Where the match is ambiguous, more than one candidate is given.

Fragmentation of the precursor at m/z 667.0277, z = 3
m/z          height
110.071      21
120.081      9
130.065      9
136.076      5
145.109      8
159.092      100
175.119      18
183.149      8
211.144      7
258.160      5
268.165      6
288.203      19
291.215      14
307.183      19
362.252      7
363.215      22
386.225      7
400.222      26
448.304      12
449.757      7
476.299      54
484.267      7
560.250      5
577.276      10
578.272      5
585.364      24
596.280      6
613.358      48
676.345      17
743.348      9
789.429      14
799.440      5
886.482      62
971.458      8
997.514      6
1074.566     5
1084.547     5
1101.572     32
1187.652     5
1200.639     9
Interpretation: [iTRAQ4plex]-AFIHWVSQPLVC[Carbamidomethyl]EIR (prob. 99%)
Chemical formula: C90[13C]3H143N24[15N]O22S
Monoisotopic mass: 1998.0631 Da
Matched intensity: 86%
Source protein: Glutamine--tRNA ligase (Qars1, Q8BML9)
Protein's organism: Mus musculus
Neutral mass: 1998.061 Da
Marked peaks:
- W immonium, 159.09
- y(7), 886.48
- b(3), 476.30
- b(4), 613.36
- y(9), 1101.57
- b(5)²⁺, 400.22
- a(4), 585.36
- b(2), 363.22
- H immonium, 110.07
- b(4)²⁺, 307.18
- y(2), 288.20
- y(1), 175.12
- y(5), 676.35
- y(6), 789.43
- a(3), 448.30
- y(4), 577.28
- F immonium, 120.08
- y(10), 1200.64
- internal PL-CO, 183.15
- whole tag, 145.11
- b(7)-H2O²⁺, 484.27
- b(6)²⁺, 449.76
- internal PL, 211.14
- y(8)-NH3, 997.51
- y(4)-NH3, 560.25
- y(9)-NH3, 1084.55
- b(5), 799.44

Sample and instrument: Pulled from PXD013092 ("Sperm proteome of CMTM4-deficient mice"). In terms of species, the sample is from Mus musculus. Sample details: material: sperm; itraq mix: Cmtm4 knockout and wild type. Enzyme: trypsin. Source instrument: Q Exactive.